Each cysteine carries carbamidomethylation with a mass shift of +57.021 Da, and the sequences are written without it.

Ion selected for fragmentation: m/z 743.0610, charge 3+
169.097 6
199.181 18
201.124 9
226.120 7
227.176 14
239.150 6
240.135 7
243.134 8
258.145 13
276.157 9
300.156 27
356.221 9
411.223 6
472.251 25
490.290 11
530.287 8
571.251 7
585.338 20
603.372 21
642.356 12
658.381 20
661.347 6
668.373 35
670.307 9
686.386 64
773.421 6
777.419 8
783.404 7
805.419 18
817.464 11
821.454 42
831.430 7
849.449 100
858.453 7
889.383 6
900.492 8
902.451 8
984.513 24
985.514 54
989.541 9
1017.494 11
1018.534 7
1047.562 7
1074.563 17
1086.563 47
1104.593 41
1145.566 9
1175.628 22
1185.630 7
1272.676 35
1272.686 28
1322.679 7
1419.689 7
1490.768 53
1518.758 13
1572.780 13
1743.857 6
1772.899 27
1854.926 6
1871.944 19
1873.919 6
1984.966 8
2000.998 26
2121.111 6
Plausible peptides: {"ILEVSLADLQKDEDHAFRK": 0.90}
Modified residues: none | Monoisotopic mass: 2226.1644 Da | Observed mass: 2226.161 Da | Stretches of unproven order: S5-L6, A7-Q10, E13-D14, H15-K19
Labelled peaks: y5 at 658.381, y7 at 902.451, y8 at 1017.494, y9 at 1145.566, y13 at 1572.780, y15 at 1772.899, y16 at 1871.944, y17 at 2000.998, b2 at 227.176, b3 at 356.221, y16-NH3 at 1854.926, a2 at 199.181

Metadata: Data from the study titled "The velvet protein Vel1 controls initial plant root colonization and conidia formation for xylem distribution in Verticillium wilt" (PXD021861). The biological source of the sample is Verticillium dahliae JR2. The sample: strain: JR2; material: mycelium; medium: potato dextrose medium; time: 72 h growth; extract: GFP-Trap affinity pull-down. The protein sample was treated with trypsin for digestion. MS instrument: Q Exactive HF. Fragment peaks have been charge-reduced to 1+ wherever their charge could be determined.